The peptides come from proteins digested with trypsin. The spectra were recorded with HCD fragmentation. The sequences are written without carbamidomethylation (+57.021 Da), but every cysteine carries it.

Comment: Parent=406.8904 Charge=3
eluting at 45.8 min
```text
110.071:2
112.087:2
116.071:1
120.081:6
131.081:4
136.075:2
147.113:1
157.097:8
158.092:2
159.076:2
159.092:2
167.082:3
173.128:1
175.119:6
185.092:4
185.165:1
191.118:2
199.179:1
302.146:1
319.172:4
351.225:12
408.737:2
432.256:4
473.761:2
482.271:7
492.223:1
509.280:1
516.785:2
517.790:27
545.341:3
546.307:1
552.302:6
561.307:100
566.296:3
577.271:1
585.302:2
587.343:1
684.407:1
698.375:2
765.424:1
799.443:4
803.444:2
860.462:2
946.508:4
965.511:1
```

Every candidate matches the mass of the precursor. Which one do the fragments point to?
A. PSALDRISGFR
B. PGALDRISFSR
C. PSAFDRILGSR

PSAFDRILGSR, labeled C. Matched b and y fragment ions: 5 for A, 3 for B and 10 for C.

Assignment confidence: 0.99
Fragment annotation: 175.119 -> y1+ +R | 319.172 -> y3+ +GS | 432.256 -> y4+ +L | 545.341 -> y5+ +I | 351.225 -> y6++ +R | 408.737 -> y7++ +D | 482.271 -> y8++ +F | 517.790 -> y9++ +A | 561.307 -> y10++ +S | 185.092 -> b2+ +PS | 158.092 -> y1-NH3+ | 302.146 -> y3-NH3+ | 684.407 -> y6-NH3+ | 799.443 -> y7-NH3+ | 946.508 -> y8-NH3+ | 473.761 -> y8-NH3++ | 509.280 -> y9-NH3++ | 552.302 -> y10-H2O++ | 167.082 -> b2-H2O+ | 157.097 -> a2+ | 131.081 -> int(SA-CO) | 159.076 -> int(SA) | 112.087 -> Imm-R-NH3 | 120.081 -> Imm-F